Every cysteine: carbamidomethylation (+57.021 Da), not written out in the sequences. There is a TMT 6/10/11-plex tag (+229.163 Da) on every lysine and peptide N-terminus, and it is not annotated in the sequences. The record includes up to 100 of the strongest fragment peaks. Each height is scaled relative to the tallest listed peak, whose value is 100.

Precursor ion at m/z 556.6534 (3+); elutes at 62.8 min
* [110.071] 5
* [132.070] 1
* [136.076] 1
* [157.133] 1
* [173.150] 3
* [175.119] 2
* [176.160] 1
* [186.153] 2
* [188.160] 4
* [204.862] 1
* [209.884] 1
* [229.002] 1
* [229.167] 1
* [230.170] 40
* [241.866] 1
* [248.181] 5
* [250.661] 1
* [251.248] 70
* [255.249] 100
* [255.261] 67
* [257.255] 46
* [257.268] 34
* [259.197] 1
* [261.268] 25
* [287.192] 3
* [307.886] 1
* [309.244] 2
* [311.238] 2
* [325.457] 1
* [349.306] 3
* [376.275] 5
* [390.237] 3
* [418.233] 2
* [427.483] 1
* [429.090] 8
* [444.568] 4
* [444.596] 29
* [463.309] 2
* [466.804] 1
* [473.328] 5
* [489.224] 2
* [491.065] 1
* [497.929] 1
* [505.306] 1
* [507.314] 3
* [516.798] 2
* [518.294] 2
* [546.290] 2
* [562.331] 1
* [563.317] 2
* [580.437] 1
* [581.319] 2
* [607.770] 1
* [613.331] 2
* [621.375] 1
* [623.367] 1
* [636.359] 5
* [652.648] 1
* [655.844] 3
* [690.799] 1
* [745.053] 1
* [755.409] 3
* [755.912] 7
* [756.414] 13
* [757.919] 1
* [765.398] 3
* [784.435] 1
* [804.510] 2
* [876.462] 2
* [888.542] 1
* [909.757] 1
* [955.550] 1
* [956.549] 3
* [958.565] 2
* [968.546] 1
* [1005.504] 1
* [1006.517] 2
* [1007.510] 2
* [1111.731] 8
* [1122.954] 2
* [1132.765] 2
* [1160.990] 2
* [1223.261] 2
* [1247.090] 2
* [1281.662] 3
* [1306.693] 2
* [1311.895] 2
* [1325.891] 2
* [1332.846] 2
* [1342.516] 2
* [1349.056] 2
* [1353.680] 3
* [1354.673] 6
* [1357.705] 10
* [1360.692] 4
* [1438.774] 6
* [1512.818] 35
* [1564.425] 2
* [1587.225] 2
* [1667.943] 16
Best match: GMQKEEMK (very likely)
Monoisotopic mass: 1666.9355 Da
Precursor mass error: +1.7 ppm
Matched intensity: 13%
Protein's organism: Cyprinodon variegatus
Measured neutral mass: 1666.938 Da
Peak identities: tag ion = 230.170, precursor = 1667.943, y1 = 376.275, y3 = 636.359, a2 = 390.237, b1 = 287.192, y2 = 507.314, y4 = 765.398, b2 = 418.233, b5++ = 516.798, b6++ = 581.319, a3 = 518.294, b3 = 546.290, a1 = 259.197

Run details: Material from Cyprinodon variegatus was analysed. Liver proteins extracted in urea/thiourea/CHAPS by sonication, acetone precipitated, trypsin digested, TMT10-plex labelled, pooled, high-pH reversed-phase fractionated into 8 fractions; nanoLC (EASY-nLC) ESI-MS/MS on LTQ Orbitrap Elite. Sample conditions: run type: fraction series; material: liver; sex: male; TMT mix: 5 ethinyl estradiol 100 ng/L pools and 5 solvent control (DMSO) pools; time: 7 days exposure. Proteolytic enzyme: trypsin. Data were collected on LTQ Orbitrap Elite.